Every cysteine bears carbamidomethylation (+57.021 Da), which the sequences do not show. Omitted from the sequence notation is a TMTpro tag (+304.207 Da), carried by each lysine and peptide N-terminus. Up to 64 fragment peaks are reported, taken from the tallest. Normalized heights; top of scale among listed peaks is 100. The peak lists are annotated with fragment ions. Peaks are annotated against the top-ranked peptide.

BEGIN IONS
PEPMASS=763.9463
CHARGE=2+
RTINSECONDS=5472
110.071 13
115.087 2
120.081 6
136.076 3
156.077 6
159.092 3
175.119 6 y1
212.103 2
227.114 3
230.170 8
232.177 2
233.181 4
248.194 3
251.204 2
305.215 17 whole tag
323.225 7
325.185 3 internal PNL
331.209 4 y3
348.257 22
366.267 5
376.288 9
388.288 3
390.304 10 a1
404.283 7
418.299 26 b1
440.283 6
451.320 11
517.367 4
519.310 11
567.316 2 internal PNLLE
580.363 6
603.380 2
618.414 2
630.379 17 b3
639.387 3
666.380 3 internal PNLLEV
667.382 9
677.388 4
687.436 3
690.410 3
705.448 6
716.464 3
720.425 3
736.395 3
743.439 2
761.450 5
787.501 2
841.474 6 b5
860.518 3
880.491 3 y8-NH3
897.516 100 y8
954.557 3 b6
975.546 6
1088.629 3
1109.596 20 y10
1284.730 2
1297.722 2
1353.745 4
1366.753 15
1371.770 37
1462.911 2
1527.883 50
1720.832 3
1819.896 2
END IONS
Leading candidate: LPDPNLLEVGR, high
Mods: only the fixed ones; Monoisotopic mass: 1525.8789 Da; Error: -0.5 ppm; Matched intensity: 40%; Bond coverage: 6 of 10; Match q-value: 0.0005; Protein's organism: Rattus norvegicus; Neutral mass: 1525.878 Da; Order taken from the database: P2-D3, P4-N5, L7-E8, V9-G10

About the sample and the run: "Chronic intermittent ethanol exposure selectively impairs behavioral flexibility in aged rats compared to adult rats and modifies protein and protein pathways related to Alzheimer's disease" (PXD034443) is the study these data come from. Sample species: Rattus norvegicus. Recorded for this sample: material: hippocampus; time: young adult (8 weeks old at start); tmt mix: ethanol gavage and water gavage rats; fraction: 2. The proteins had been digested by trypsin. Spectra from Q Exactive HF.